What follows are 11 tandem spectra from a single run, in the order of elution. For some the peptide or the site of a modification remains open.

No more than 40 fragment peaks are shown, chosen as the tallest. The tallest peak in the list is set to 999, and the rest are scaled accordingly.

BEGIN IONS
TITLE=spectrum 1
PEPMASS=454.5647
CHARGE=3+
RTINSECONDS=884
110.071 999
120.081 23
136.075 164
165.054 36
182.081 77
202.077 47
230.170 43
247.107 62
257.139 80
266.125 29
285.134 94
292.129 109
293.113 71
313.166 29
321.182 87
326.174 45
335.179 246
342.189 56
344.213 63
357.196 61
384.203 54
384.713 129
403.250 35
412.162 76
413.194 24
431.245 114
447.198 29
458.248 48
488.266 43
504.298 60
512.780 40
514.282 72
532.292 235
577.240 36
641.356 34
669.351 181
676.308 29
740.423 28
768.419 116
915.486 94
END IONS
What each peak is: imm H at 110.071; imm F at 120.081; imm Y at 136.075; y1 at 182.081; whole tag at 230.170; internal FH-28 at 257.139; internal HQ at 266.125; internal FH at 285.134; y2-18 at 292.129; y2-17 at 293.113; b4-18^2+ at 326.174; b4^2+ at 335.179; b1 at 344.213; internal HVF at 384.203; b5^2+ at 384.713; a2 at 403.250; internal FHQ at 413.194; b2 at 431.245; y3 at 447.198; b6^2+ at 458.248; a3 at 504.298; b3-18 at 514.282; b3 at 532.292; y4-17 at 577.240; a4 at 641.356; b4 at 669.351; y5-17 at 676.308; a5 at 740.423; b5 at 768.419; b6 at 915.486
First choice: [+229.1629]-NSTHVFHQY (confident, 99%)
Theoretical neutral mass: 1360.6727 Da
Order not shown by the fragments: H7-Q8

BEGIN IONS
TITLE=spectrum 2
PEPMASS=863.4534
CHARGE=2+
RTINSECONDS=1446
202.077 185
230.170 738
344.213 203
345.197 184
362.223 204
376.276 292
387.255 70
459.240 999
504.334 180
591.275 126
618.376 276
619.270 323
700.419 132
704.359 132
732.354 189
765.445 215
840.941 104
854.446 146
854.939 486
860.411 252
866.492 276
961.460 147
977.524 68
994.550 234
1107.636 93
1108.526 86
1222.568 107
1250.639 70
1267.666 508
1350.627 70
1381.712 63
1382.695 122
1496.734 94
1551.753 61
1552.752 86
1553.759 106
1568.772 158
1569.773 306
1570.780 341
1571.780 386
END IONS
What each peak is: whole tag at 230.170; b1 at 344.213; y1 at 376.276; b2 at 459.240; y2 at 504.334; a3 at 591.275; y3 at 618.376; b3 at 619.270; a4 at 704.359; b4 at 732.354; y4 at 765.445; precursor-18^2+ at 854.446; precursor-17^2+ at 854.939; b5 at 860.411; y5 at 866.492; b6 at 961.460; y6-17 at 977.524; y6 at 994.550; y7 at 1107.636; b7 at 1108.526; b8 at 1222.568; y8-17 at 1250.639; y8 at 1267.666; b9 at 1350.627; y9 at 1382.695
First choice: [+229.1629]-NN[+0.9840]C[+57.0215]IQTFNQK[+229.1629] (likely, 75%); alternatively [+229.1629]-N[+0.9840]NC[+57.0215]IQTFNQK[+229.1629] (unlikely, 20%)

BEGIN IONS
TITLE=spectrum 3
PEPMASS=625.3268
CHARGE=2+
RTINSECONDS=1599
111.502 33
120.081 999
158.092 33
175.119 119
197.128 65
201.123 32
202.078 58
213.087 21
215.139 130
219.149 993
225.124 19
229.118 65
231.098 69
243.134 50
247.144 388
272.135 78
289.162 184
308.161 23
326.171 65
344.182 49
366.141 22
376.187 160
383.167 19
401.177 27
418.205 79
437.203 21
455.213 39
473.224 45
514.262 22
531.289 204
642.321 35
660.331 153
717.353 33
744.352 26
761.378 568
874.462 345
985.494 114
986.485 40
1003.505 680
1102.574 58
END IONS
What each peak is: imm F at 120.081; y1-17 at 158.092; y1 at 175.119; internal IT-18 at 197.128; internal VE-28 at 201.123; internal TE-18 at 213.087; internal IT at 215.139; a2 at 219.149; internal EI-18 at 225.124; internal VE at 229.118; internal TE at 231.098; internal EI at 243.134; b2 at 247.144; y2-17 at 272.135; y2 at 289.162; internal EIT-18 at 326.171; internal EIT at 344.182; b3 at 376.187; y3-17 at 401.177; y3 at 418.205; internal EITE at 473.224; y4-17 at 514.262; y4 at 531.289; y5-18 at 642.321; y5 at 660.331; y6-17 at 744.352; y6 at 761.378; y7 at 874.462; y8-18 at 985.494; y8-17 at 986.485; y8 at 1003.505; y9 at 1102.574
First choice: FVEITEIENR (confident, 99%)
Theoretical neutral mass: 1248.6350 Da
Order not shown by the fragments: none

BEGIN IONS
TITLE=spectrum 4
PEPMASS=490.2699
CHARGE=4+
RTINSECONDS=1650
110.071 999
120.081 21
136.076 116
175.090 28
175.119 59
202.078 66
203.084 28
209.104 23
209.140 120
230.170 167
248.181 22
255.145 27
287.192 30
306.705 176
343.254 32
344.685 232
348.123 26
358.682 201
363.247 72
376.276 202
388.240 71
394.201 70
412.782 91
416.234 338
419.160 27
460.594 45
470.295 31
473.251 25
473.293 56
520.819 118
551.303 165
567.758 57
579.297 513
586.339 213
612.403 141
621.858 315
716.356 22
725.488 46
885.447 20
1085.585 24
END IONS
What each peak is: imm H at 110.071; imm Y at 136.076; internal AM-28 at 175.090; internal AM at 203.084; internal HA at 209.104; whole tag at 230.170; b1 at 287.192; y3^2+ at 306.705; internal MTD at 348.123; b4^2+ at 358.682; y4^2+ at 363.247; a2 at 388.240; b5^2+ at 394.201; y5^2+ at 412.782; b2 at 416.234; internal AMTD at 419.160; y10^3+ at 460.594; y6^2+ at 470.295; y7^2+ at 520.819; a3 at 551.303; b8^2+ at 567.758; b3 at 579.297; y8^2+ at 586.339; y3 at 612.403; y9^2+ at 621.858; b4 at 716.356; y4 at 725.488
First choice: [+229.1629]-GEYHAMTDVIHK[+229.1629]V (confident, 99%)
Theoretical neutral mass: 1957.0497 Da
Order not shown by the fragments: H11-V13

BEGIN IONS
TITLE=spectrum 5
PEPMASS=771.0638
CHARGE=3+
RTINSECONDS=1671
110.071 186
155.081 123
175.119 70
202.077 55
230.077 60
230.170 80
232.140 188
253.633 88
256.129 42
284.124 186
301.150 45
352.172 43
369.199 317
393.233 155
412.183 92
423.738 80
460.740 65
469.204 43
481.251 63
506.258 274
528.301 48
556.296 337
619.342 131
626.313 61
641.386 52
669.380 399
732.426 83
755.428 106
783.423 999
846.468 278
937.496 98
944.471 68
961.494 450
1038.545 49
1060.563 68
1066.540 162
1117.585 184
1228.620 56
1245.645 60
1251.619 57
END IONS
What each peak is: imm H at 110.071; internal PG at 155.081; y1 at 175.119; internal N[+0.9840]N at 230.077; whole tag at 230.170; y2 at 232.140; y4^2+ at 253.633; internal PGE at 284.124; y3-17 at 352.172; y3 at 369.199; b1 at 393.233; internal PGEQ at 412.183; y7^2+ at 423.738; internal PGEQG at 469.204; y8^2+ at 481.251; y4 at 506.258; a2 at 528.301; b2 at 556.296; y5 at 619.342; a3 at 641.386; b3 at 669.380; y6 at 732.426; a4 at 755.428; b4 at 783.423; y7 at 846.468; b6 at 937.496; y8-17 at 944.471; y8 at 961.494; a7 at 1038.545; y9 at 1060.563; b7 at 1066.540; y10 at 1117.585; y11-17 at 1228.620; y11 at 1245.645; b9 at 1251.619
First choice: [+229.1629]-YYLNPGEQGVN[+0.9840]NLLHHGR (confident, 99%)
Theoretical neutral mass: 2310.1708 Da
Order not shown by the fragments: P5-G6

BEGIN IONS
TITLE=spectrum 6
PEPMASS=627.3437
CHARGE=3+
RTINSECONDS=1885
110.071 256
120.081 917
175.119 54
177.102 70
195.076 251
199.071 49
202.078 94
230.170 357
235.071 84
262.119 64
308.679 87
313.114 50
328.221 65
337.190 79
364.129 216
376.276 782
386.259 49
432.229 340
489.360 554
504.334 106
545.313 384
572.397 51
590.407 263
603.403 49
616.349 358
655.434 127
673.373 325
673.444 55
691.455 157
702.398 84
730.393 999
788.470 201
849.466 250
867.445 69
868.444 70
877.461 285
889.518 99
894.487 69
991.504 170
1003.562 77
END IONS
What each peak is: imm F at 120.081; internal TD[-18.0106] at 199.071; whole tag at 230.170; internal FN at 262.119; internal NTD[-18.0106] at 313.114; y1 at 376.276; b2 at 432.229; y2 at 489.360; b3 at 545.313; y3-18 at 572.397; y3 at 590.407; b4 at 616.349; b5 at 673.373; y4-18 at 673.444; y4 at 691.455; a6 at 702.398; b6 at 730.393; y5 at 788.470; a7 at 849.466; b7 at 877.461; y6 at 889.518; b8 at 991.504; y7 at 1003.562
First choice: [+229.1629]-SDLAGGFNTD[-18.0106]TTLK[+229.1629] (possible, 45%); alternatively [+229.1629]-SDLAGGFNTDT[-18.0106]TLK[+229.1629] (unlikely, 25%); alternatively [+229.1629]-SDLAGGFNT[-18.0106]DTTLK[+229.1629] (unlikely, 15%)

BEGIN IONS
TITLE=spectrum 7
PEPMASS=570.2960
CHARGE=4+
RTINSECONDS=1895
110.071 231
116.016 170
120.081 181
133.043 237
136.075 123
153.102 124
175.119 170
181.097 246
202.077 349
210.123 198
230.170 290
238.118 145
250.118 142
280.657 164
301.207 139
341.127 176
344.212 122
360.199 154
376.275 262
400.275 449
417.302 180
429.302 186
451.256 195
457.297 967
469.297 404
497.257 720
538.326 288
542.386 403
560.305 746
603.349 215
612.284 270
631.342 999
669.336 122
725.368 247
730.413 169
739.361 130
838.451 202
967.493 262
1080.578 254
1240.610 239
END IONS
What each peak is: imm H at 110.071; imm C(cam) at 133.043; internal T[-18.0106]P-28 at 153.102; y1 at 175.119; internal T[-18.0106]P at 181.097; whole tag at 230.170; internal GT[-18.0106]P at 238.118; b1 at 301.207; internal T[-18.0106]PC[+57.0215] at 341.127; y3 at 360.199; b2 at 400.275; y4 at 497.257; b3 at 560.305; a4 at 603.349; y5 at 612.284; b4 at 631.342; y11^2+ at 669.336; y6 at 725.368; b5 at 730.413; y13^2+ at 739.361; y7 at 838.451; y8 at 967.493; y9 at 1080.578; y10 at 1240.610
First choice: [+229.1629]-AVC[+57.0215]AVAGT[-18.0106]PC[+57.0215]IEIIDHGQR (probable, 85%)
Theoretical neutral mass: 2277.1561 Da
Order not shown by the fragments: G7-T8, G17-Q18

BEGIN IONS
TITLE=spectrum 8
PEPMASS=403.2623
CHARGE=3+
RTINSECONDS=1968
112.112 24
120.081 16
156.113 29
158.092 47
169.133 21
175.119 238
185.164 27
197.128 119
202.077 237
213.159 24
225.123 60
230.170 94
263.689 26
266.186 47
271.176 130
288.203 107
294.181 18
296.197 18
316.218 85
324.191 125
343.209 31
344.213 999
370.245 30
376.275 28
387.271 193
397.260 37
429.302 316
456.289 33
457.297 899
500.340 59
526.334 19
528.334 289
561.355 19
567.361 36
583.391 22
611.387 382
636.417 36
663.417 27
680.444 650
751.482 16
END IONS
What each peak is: y1-17 at 158.092; internal T[-18.0106]I-28 at 169.133; y1 at 175.119; internal IV-28 at 185.164; internal T[-18.0106]I at 197.128; internal IV at 213.159; whole tag at 230.170; y2-17 at 271.176; y2 at 288.203; internal PT[-18.0106]I at 294.181; internal T[-18.0106]IV at 296.197; a1 at 316.218; b1 at 344.213; y3-17 at 370.245; y3 at 387.271; precursor-18^3+ at 397.260; a2 at 429.302; b2 at 457.297; a3 at 500.340; b3 at 528.334; y5 at 583.391; y6-17 at 663.417; y6 at 680.444; y7 at 751.482
First choice: [+229.1629]-NLAPT[-18.0106]IVLR (probable, 85%)
Theoretical neutral mass: 1206.7651 Da
Order not shown by the fragments: T5-I6

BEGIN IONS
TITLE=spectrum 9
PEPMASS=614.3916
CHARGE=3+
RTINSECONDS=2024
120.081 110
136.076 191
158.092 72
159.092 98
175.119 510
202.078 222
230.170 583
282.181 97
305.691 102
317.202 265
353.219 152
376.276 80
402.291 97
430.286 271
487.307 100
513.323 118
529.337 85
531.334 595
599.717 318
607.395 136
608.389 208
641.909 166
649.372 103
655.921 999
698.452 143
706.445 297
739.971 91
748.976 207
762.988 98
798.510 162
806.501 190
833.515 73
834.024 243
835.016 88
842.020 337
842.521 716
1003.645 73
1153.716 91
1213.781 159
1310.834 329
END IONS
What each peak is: y1-17 at 158.092; y1 at 175.119; whole tag at 230.170; b1 at 317.202; a2 at 402.291; b2 at 430.286; b3-18 at 513.323; b3 at 531.334; y9^2+ at 607.395; precursor-18^3+ at 608.389; b8^2+ at 641.909; y10^2+ at 655.921; b9^2+ at 698.452; y11^2+ at 706.445; b10-18^2+ at 739.971; b10^2+ at 748.976; y12^2+ at 762.988; b11^2+ at 798.510; b12^2+ at 834.024; y7 at 1003.645; y9 at 1213.781; y10 at 1310.834
First choice: [+229.1629]-SITPPLSK[+229.1629]LTVAR (confident, 99%)
Theoretical neutral mass: 1840.1552 Da
Order not shown by the fragments: P5-L6, S7-K8

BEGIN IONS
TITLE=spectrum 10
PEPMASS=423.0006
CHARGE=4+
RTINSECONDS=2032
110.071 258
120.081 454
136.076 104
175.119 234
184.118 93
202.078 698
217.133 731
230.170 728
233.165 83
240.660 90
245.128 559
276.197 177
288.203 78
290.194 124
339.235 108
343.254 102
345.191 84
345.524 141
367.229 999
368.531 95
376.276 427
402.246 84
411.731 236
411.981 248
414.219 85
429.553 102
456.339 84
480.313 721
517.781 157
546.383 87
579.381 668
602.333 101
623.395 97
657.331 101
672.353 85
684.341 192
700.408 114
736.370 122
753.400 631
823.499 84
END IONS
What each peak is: imm H at 110.071; imm F at 120.081; y1 at 175.119; b1^2+ at 184.118; internal PF-28 at 217.133; whole tag at 230.170; b2^2+ at 240.660; internal PF at 245.128; y2 at 288.203; b3^2+ at 290.194; a1 at 339.235; b1 at 367.229; y3 at 402.246; b2 at 480.313; b3 at 579.381; y7-17 at 736.370; y7 at 753.400; b5 at 823.499
First choice: [+229.1629]-HLVPFLPS[-18.0106]NANIR (likely, 75%)

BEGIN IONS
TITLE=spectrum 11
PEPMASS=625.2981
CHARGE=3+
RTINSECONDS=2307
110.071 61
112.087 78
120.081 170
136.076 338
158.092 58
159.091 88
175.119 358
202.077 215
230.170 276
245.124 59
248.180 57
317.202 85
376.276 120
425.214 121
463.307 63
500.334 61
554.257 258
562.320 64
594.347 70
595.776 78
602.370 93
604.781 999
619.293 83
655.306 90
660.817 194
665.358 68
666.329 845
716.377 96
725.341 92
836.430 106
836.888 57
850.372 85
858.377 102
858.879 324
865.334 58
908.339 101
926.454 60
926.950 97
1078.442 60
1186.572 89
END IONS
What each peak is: imm R-17 at 112.087; imm F at 120.081; imm Y at 136.076; y1-17 at 158.092; y1 at 175.119; whole tag at 230.170; y2-17 at 245.124; b1 at 317.202; y3 at 425.214; y4 at 554.257; y10-18^2+ at 595.776; y10^2+ at 604.781; precursor-18^3+ at 619.293; b4 at 666.329; b6 at 836.430; y7-17 at 908.339; y9-17 at 1078.442
First choice: [+229.1629]-SFSDLGISFDEYSR and a sodium ion in place of a proton (+21.982 Da), position not fixed by the fragments (possible, 40%)

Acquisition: Organism(s): Chryseobacterium sp. P567. A doxycycline-degrading bacterium, Chryseobacterium sp. WX1, was studied to understand the molecular basis of doxycycline degradation. Cells were grown in triplicate in degradation medium with or without doxycycline (50 mg/L) for 24 h, and proteomes were compared by TMT-labelled quantitative proteomics, with the pooled TMT sample fractionated into 14 runs. Sample conditions: strain: WX1; material: cells; time: 24 h; medium: doxycycline degradation medium. Protein digestion was performed with trypsin. Instrument used: Orbitrap Exploris 480. Fragmentation used: HCD.